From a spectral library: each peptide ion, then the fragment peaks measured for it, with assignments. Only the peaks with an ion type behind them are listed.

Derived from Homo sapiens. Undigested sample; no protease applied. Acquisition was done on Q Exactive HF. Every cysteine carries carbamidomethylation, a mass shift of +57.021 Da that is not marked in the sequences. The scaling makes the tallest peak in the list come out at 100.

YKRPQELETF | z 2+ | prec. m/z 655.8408
120.081	17	imm F
136.076	25	imm Y
166.087	24	y1
215.139	4	int EL-CO
226.119	5	int PQ
243.134	4	int EL
249.124	4	y2-H2O
267.134	31	y2
448.267	7	b3
774.423	3	a6
802.421	21	b6
915.506	39	b7
1016.551	28	a8
1019.514	8	y8
1026.536	11	b8-H2O
1044.548	100	b8
1117.603	11	a9
1127.580	10	b9-H2O
1145.596	46	b9
How sure: confident

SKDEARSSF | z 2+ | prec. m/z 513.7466
84.045	6	imm E-H2O
84.082	23	imm K-NH3
198.124	6	b2-H2O
199.108	6	b2-NH3
216.135	19	b2
431.207	5	b8^2+
496.249	10	y4
567.290	22	y5
696.333	31	y6
811.359	100	y7
939.450	22	y8
1026.488	81	p
How sure: confident

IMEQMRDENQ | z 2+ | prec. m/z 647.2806
101.071	10	imm Q
102.055	7	imm E
104.053	8	imm M
130.050	13	y1-NH3
147.077	20	y1
217.137	65	a2
245.132	23	b2
261.091	9	int ME
261.120	8	y2
487.178	8	y4-H2O
661.289	15	y5
792.331	32	y6
903.365	16	y7-NH3
920.390	28	y7
1031.417	12	y8-H2O
1032.409	14	y8-NH3
1033.437	16	b8
1049.432	100	y8
1147.490	15	b9
1148.483	16	b9 13C
1163.443	10	y9-NH3
1180.475	29	y9
How sure: confident